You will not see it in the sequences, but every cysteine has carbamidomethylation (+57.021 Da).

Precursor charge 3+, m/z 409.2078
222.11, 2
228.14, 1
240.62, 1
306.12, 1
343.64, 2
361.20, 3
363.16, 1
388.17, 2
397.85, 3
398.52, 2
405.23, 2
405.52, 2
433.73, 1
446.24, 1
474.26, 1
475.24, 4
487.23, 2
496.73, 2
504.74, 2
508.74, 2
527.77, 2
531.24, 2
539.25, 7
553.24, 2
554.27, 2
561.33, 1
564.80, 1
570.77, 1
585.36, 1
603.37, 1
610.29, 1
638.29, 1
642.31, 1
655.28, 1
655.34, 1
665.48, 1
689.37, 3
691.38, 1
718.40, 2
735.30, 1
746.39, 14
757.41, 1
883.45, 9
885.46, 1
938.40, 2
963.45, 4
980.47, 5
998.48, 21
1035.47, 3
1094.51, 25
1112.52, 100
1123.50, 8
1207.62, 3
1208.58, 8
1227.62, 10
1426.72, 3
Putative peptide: LNDHGK[+86.0368]NWR [fairly confident]
Modified residues: hydroxyisobutyrylation on K6
Chemical formula: C53H80N18O16
Precursor mass error: +1.3 ppm
Explained intensity: 64%
Bond coverage: 7 of 8
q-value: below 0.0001
Precursor neutral mass: 1224.602 Da
Assigned peaks: b4++ at 240.62, y2+ at 361.20, y3+ at 475.24, y4+ at 689.37, y5+ at 746.39, y6+ at 883.45, y7-H2O+ at 980.47, y7+ at 998.48, y8-H2O+ at 1094.51, y8+ at 1112.52

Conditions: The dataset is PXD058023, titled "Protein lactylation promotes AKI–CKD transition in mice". The sample originates from Mus musculus. Conditions of this sample: material: kidney. Proteins were subjected to digestion with trypsin. What were the spectra measured on? timsTOF Pro. The peak lists were processed by MaxQuant, which moves fragments of known charge to their 1+ m/z.